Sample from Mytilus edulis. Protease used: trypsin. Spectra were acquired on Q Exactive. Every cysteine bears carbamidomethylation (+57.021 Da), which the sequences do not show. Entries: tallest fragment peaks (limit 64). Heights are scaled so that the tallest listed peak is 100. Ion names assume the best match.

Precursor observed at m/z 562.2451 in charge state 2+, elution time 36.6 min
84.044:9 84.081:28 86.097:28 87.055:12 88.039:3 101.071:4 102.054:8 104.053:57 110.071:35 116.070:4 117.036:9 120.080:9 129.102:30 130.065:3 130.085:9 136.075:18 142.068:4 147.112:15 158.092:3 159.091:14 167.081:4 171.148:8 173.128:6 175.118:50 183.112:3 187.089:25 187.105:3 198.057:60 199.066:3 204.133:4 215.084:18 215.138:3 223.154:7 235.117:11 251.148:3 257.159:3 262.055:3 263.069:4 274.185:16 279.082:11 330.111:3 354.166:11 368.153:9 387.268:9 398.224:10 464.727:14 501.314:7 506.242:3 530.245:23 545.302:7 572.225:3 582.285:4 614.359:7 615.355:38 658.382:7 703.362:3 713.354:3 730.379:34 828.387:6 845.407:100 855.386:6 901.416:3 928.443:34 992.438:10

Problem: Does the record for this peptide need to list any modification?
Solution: Yes, it is modified: oxidation on M2.

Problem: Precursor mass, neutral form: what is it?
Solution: Computed: 1122.476 Da. Method: (m/z − 1.00728) × 2.

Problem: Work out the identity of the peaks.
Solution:
86.10 immonium L/I
87.06 immonium N
88.04 immonium D
104.05 immonium M
158.09 y1-NH3+
175.12 y1+
215.08 b2-CH4SO+
257.16 y2-NH3+
263.07 internal M(ox)D
274.19 y2+
279.08 b2+
330.11 b3-CH4SO+
387.27 y3+
501.31 y4+
530.25 prec-CH4SO++
615.36 y5+
713.35 y6-NH3+
730.38 y6+
828.39 y7-NH3+
845.41 y7+
928.44 y8-CH4SO+
992.44 y8+

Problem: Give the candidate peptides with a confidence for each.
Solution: MM(ox)DDNNLVR [90%]; else M(ox)MDDNNLVR [5%]

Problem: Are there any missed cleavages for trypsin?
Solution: None were missed.

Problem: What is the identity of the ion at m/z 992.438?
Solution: m/z 992.438 represents y8+, namely the last 8 residues (MDDNNLVR), charge 1+.